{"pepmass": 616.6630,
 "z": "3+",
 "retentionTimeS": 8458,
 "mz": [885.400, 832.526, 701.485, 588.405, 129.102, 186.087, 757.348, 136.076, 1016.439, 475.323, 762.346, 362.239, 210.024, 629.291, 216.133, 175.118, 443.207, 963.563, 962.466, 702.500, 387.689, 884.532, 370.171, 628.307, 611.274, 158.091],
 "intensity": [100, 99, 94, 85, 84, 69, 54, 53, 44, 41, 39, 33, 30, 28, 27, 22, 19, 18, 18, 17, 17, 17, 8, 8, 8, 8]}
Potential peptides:
* EIRDDQQMMLLLSKK	very strong
Formula: C78H138N22O25S2; Precursor mass error: +1.4 ppm; Explained intensity: 71%; Source protein: DNA-binding transcriptional dual regulator (fnrA, Q88F34); Location: 145-159; Taxon: Pseudomonas putida
Fragment assignments: 362.239 y3+, 475.323 y4+, 588.405 y5+, 701.485 y6+, 832.526 y7+, 963.563 y8+, 629.291 b5+, 757.348 b6+, 885.400 b7+, 443.207 b7++, 1016.439 b8+, 129.102 y1-H2O+, 611.274 b5-H2O+, 370.171 b6-H2O++, 216.133 internal-SK

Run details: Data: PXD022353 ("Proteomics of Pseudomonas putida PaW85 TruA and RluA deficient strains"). Origin (species): Pseudomonas putida KT2440. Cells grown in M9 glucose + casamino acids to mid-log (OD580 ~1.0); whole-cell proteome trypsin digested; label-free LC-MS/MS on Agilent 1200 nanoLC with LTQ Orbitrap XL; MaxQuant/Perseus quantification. Recorded for this sample: strain: PaW85 (KT2440 isogenic); material: whole cells; genotype: rluA deletion; medium: M9 glucose + casamino acids; time: mid-log phase. Proteins were digested with trypsin. The measurements were made on LTQ Orbitrap XL.